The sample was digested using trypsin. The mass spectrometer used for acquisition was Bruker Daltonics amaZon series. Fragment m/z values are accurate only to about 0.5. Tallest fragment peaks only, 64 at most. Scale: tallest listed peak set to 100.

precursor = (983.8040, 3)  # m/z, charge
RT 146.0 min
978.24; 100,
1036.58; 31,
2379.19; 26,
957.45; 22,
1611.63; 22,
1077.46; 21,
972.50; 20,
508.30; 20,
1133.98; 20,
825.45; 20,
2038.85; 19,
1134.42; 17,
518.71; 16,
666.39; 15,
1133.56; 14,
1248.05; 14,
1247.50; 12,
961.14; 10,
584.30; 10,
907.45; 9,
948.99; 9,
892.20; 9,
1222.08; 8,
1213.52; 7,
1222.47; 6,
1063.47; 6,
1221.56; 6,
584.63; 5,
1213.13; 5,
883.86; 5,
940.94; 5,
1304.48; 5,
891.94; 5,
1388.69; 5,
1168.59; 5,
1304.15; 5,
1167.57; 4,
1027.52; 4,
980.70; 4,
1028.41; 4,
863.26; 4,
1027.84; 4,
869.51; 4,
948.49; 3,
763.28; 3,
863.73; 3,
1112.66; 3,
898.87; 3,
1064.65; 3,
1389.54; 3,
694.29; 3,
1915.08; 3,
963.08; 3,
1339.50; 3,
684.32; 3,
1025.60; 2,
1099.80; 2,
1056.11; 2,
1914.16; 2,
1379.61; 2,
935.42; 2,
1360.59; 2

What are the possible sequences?
#1 ETLLNLINNEAISHGYMPNPGYPHVR - very strong

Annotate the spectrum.
508.30 y4 | 518.71 y9++ | 584.30 y10++ | 666.39 b6-H2O | 684.32 b6 | 694.29 y12++ | 825.45 y7 | 869.51 y23+++ | 892.20 b16++ | 907.45 y24+++ | 940.94 y25+++ | 948.49 b17-H2O++ | 957.45 b17++ | 963.08 y17++ | 978.24 prec-H2O+++ | 1025.60 b9 | 1036.58 y9 | 1077.46 y19++ | 1133.98 y20++ | 1167.57 y10 | 1222.08 b22++ | 1247.50 y22++ | 1611.63 y14 | 2038.85 y18 | 2379.19 y21

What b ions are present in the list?
b6, b9, b16, b17 and b22.

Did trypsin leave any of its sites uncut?
Missed cleavages: none.